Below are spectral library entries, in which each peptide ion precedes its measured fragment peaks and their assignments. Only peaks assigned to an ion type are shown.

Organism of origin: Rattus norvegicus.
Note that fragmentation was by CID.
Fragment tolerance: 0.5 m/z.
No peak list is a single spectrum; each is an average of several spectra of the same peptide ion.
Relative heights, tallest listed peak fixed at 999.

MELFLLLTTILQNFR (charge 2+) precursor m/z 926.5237
    1479.0	135 y12
    1331.9	345 y11
    1218.8	774 y10
    1105.7	999 y9
    1044.6	37 b9-H2O
    992.6	963 y8
    974.6	68 y8-H2O
    891.6	493 y7
    860.6	107 b7
    790.5	250 y6
    773.5	24 y6-NH3
    747.5	175 b6
    729.5	74 b6-H2O
    719.5	69 a6
    677.4	416 y5
    660.4	32 y5-NH3
    634.4	163 b5
    616.4	119 b5-H2O
    606.4	80 a5
    564.3	284 y4
    546.4	30 y4-H2O
    521.3	141 b4
    503.3	120 b4-H2O
    493.3	76 a4
    436.3	103 y3
    419.2	37 y3-NH3
    374.2	383 b3
    356.2	51 b3-H2O
    322.2	47 y2
    261.1	183 b2
    243.1	33 b2-H2O
    233.2	43 a2
    175.1	31 y1
Confidence: very strong

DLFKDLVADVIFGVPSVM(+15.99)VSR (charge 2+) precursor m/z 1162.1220
    1591.9	82 y15
    1492.8	212 y14
    1421.8	113 y13
    1306.7	112 y12
    1207.7	231 y11
    1116.6	92 b10
    1094.6	327 y10
    1017.5	114 b9
    947.5	378 y9
    902.5	113 b8
    890.5	103 y8
    831.5	228 b7
    813.5	77 b7-H2O
    803.5	63 a7
    791.4	999 y7
    774.4	92 y7-NH3
    732.4	248 b6
    704.4	77 a6
    619.3	247 b5
    601.3	138 b5-H2O
    508.3	85 y4
    504.3	153 b4
    376.2	114 b3
    344.2	74 y3-NH3
    244.1	56 y2-H2O
    229.1	104 b2
Confidence: very strong

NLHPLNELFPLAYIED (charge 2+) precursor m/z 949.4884
    1635.9	66 b14
    1522.8	296 b13
    1359.7	424 b12
    1342.6	38 b12-NH3
    1288.7	153 b11
    1271.6	35 b11-NH3
    1175.6	37 b10
    1078.5	999 b9
    1061.5	153 b9-NH3
    1050.5	107 a9
    967.5	67 y8
    931.5	293 b8
    903.5	41 a8
    820.4	317 y7
    818.5	185 b7
    761.9	340 b13^2
    705.4	55 y6-H2O
    689.4	67 b6
    680.4	339 b12^2
    672.4	59 b6-NH3
    644.9	87 b11^2
    610.3	54 y5
    592.3	34 y5-H2O
    588.3	84 b10^2
    575.3	39 b5
    558.3	91 b5-NH3
    539.2	147 y4
    445.3	131 b4-NH3
    376.2	175 y3
    365.2	81 b3
    358.2	35 y3-H2O
    348.2	61 b3-NH3
    263.1	141 y2
    245.1	246 y2-H2O
    211.1	76 b2-NH3
    136.1	95 imm(Y)
Confidence: very strong